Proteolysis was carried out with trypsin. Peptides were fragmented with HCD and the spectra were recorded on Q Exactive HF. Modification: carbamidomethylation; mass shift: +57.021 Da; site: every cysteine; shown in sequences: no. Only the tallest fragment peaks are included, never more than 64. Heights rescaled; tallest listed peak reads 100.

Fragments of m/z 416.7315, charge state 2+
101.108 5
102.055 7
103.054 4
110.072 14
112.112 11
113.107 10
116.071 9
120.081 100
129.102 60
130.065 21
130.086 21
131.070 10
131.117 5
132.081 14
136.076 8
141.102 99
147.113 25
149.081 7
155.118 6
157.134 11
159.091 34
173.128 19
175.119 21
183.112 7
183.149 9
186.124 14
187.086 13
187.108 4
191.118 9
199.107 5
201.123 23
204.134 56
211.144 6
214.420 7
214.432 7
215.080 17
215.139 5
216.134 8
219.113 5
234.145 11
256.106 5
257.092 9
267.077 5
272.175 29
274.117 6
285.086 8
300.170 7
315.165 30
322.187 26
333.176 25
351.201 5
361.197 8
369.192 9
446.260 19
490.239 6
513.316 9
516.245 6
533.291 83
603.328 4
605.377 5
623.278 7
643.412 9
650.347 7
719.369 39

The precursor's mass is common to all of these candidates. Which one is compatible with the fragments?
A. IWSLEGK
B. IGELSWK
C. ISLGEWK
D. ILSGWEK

The answer is A. The matched b and y ions number 7 for A, 2 for B, 3 for C and 2 for D.

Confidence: confident
Peaks accounted for: y1 147.11, y2 204.13, y3 333.18, y4 446.26, y5 533.29, y6 719.37, b2 300.17, y1-H2O 129.10, y1-NH3 130.09, y2-H2O 186.12, y2-NH3 187.11, y3-H2O 315.17, b3-H2O 369.19, a2 272.18, int WSLE 516.25, imm(K) 101.11, imm(E) 102.06, imm(W) 159.09